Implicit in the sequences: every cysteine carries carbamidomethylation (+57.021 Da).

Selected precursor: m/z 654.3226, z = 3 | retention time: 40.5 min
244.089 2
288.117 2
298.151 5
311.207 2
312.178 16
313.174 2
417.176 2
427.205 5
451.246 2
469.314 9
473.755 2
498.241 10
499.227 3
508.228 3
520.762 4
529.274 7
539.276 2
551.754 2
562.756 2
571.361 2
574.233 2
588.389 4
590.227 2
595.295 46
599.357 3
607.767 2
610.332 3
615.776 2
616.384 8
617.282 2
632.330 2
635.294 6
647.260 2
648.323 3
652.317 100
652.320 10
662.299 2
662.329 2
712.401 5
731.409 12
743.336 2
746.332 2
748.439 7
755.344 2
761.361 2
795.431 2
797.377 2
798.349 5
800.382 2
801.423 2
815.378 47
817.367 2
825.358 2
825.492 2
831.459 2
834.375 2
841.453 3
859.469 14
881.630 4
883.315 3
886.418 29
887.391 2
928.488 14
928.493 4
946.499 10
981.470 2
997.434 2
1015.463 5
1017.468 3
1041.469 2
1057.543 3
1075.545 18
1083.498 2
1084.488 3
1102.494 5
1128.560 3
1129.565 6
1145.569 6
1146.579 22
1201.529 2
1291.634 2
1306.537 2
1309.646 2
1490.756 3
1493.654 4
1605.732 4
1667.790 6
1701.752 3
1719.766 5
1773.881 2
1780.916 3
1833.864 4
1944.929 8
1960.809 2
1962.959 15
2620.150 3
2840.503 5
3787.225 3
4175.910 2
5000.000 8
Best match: KINLFDQSEAYGPADHR
Assignment confidence: 0.99
Alternatives: none in contention
Formula: C86H129N25O28
Monoisotopic mass: 1959.9439 Da
Explained intensity: 71%
Order taken from the database: K1-I2, H16-R17
Fragment annotation:
- 652.317: y6
- 815.378: y7
- 595.295: y5
- 886.418: y8
- 1146.579: b10
- 1075.545: b9
- 312.178: y2
- 928.488: b8-H2O
- 859.469: b7
- 731.409: b6
- 498.241: y4
- 946.499: b8
- 469.314: b4
- 616.384: b5
- 529.274: b9-H2O++
- 1129.565: b10-NH3
- 635.294: y6-NH3
- 1719.766: y15
- 427.205: y3
- 798.349: y7-NH3
- 1102.494: y10
- 1015.463: y9
- 298.151: y5++
- 1605.732: y14
- 588.389: a5
- 1701.752: y15-H2O
- 599.357: b5-NH3
- 1057.543: b9-H2O
- 1128.560: b10-H2O
- 841.453: b7-H2O
- 1084.488: y10-H2O
- 499.227: y9-H2O++
- 508.228: y9++
- 648.323: p-H2O+++
- 473.755: b8++
- 551.754: y10++
- 1291.634: b11-H2O
- 1309.646: b11
- 288.117: int SEA
- 797.377: y7-H2O
- 615.776: y11++

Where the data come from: The origin of the sample is Adineta vaga. Conditions of this sample: material: whole animal soluble protein extract. The proteins were cleaved with trypsin. For these measurements the instrument was timsTOF Pro.